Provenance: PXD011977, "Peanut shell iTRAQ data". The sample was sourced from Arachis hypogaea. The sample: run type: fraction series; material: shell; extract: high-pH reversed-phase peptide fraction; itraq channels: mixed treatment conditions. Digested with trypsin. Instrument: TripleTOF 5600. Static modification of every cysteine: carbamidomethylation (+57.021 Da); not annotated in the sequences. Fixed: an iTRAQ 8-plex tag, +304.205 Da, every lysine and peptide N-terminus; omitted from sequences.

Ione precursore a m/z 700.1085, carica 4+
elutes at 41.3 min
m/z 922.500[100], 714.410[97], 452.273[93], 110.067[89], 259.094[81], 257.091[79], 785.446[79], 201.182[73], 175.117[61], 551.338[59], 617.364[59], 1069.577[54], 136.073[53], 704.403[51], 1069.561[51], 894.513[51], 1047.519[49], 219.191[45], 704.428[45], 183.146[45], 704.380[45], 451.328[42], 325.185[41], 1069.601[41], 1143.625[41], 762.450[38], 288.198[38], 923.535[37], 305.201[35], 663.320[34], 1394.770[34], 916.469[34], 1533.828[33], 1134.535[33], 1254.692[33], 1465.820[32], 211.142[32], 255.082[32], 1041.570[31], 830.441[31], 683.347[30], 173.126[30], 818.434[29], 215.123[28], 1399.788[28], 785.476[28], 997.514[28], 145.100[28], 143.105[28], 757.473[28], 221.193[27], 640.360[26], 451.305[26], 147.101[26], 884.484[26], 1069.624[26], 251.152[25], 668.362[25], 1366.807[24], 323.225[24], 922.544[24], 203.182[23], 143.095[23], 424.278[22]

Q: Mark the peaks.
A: 175.117 y1+ +R | 288.198 y2+ +I | 617.364 y5+ +SIE | 704.403 y6+ +S | 818.434 y7+ +N | 452.273 b1+ +F | 714.410 b3+ +VY | 785.446 b4+ +A | 922.500 b5+ +H | 1069.577 b6+ +F | 640.360 b8++ +PI | 1047.519 b16++ | 1533.828 b11-H2O+ | 424.278 a1+ | 894.513 a5+ | 1041.570 a6+ | 325.185 int(PIN)

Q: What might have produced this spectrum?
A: FVYAHFPINASISNNNSSIEIR (confidence 99%)